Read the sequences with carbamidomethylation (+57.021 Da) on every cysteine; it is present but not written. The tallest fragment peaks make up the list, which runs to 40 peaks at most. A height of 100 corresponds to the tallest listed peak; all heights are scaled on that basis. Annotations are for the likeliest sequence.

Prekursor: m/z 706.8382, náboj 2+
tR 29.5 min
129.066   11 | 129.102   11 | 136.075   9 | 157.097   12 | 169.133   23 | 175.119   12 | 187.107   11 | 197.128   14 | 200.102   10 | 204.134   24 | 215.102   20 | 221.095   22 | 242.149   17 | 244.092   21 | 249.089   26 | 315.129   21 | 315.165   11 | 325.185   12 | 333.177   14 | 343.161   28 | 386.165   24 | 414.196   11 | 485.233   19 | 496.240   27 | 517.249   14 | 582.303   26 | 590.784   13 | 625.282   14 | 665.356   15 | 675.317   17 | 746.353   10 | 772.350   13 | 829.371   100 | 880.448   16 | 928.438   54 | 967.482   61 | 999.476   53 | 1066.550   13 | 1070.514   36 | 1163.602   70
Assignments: y2 at 204.134; y3 at 333.177; y4 at 496.240; y5 at 625.282; y6 at 772.350; y7 at 829.371; y8 at 928.438; y9 at 999.476; y10 at 1070.514; b2 at 215.102; b3 at 343.161; b4 at 414.196; b5 at 485.233; y1-18 at 129.102; y11-18^2 at 590.784; a2 at 187.107; a3 at 315.165; int VG at 157.097; int QA at 200.102; int AAV at 242.149; int DQ at 244.092; int DQA at 315.129; int DQAA at 386.165; immonium Y at 136.075
Suggested sequence: VDQAAVGFEYEGK (confidence 0.99)
Molecular formula: C63H93N15O22; Mass error: -0.1 ppm; Share of listed intensity explained: 61%; Backbone bonds with an ion: 10 of 12; Source protein: Src substrate protein p85 (CTTN1, A0A2B4SRY8); Species: Stylophora pistillata; Residues the ladder does not order: V1-D2, G12-K13

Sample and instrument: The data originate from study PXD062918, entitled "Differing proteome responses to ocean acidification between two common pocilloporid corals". This one is from Stylophora pistillata. Experimental condition: material: whole body tissue; treatment: seawater pCO2 ~940 ppm; time: 62 days; medium: seawater at 28 C; method: Q Exactive HF, label-free. Digestion protease: trypsin. Peptides were fragmented with HCD.